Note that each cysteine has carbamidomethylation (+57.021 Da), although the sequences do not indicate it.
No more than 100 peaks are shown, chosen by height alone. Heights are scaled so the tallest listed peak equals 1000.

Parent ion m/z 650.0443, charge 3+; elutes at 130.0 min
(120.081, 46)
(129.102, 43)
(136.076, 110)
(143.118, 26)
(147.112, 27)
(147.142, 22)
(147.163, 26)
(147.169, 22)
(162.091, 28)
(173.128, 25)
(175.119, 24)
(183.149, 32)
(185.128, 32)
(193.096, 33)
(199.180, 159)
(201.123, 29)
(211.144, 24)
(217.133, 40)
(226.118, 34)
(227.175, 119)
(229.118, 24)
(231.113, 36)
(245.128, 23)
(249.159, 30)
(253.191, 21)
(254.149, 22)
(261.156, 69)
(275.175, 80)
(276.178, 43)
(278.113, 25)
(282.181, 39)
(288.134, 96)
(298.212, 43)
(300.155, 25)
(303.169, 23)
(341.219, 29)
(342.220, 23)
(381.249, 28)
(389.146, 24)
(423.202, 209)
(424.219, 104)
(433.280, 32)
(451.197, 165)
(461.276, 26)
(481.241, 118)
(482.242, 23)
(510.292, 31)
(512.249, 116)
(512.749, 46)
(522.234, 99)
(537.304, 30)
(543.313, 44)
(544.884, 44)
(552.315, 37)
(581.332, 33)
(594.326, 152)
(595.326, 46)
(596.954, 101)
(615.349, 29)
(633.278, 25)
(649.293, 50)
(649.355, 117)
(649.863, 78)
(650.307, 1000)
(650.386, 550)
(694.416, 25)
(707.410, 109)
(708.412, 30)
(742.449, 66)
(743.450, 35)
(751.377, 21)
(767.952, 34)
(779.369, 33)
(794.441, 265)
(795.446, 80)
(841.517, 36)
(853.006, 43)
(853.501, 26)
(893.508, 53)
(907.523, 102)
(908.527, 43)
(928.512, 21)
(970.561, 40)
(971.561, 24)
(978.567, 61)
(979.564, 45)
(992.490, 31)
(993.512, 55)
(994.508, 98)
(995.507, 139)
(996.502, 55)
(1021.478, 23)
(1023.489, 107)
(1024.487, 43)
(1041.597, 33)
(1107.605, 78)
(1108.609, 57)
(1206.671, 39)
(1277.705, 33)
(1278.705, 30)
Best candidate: no reliable match
Measured neutral mass: 1947.111 Da

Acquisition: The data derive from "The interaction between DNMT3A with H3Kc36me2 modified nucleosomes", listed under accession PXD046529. Biological source: Homo sapiens. Sample conditions: material: recombinant DNMT3A1 (1-427) in complex with H3Kc36me2 nucleosomes; treatment: EDC/sulfo-NHS cross-linking; extract: gel bands above DNMT3A1 1-427, tryptic digest. Protease: trypsin. For these measurements the instrument was Orbitrap Fusion Lumos.